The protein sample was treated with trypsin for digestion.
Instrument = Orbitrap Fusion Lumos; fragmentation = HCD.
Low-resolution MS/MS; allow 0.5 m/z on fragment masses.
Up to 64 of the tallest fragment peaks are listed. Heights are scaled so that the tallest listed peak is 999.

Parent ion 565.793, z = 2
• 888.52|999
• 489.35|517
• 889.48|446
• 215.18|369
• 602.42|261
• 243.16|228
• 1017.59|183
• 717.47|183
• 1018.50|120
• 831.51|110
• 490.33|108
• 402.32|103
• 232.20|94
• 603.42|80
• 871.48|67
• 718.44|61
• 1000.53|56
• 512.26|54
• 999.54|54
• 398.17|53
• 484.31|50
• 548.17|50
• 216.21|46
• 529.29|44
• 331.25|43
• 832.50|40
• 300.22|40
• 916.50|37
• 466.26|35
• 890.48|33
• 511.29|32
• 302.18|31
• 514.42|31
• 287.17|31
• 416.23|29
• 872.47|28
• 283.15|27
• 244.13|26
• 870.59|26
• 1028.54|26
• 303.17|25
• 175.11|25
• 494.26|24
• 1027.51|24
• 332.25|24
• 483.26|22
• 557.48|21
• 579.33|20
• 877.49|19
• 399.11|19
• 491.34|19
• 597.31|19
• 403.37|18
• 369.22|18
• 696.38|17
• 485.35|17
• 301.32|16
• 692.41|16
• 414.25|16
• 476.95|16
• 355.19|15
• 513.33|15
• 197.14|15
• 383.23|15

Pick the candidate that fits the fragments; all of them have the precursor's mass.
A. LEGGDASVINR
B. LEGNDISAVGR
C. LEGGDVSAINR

B: LEGNDISAVGR. Compare the matched b and y ions: 8 for A, 16 for B and 8 for C.

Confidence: 99%
Explained peaks:
- 888.52: y9
- 489.35: y5
- 889.48: y9 isotope
- 215.18: a2
- 602.42: y6
- 243.16: b2
- 1017.59: y10
- 717.47: y7
- 1018.50: y10 isotope
- 831.51: y8
- 490.33: y5 isotope
- 402.32: y4
- 232.20: y2
- 603.42: y6 isotope
- 718.44: y7 isotope
- 1000.53: y10-NH3
- 512.26: b5-NH3
- 999.54: y10-H2O
- 529.29: b5
- 331.25: y3
- 832.50: y8 isotope
- 300.22: b3
- 511.29: b5-H2O
- 870.59: y9-H2O
- 175.11: y1
- 403.37: y4 isotope
- 414.25: b4
- 513.33: b5-NH3 isotope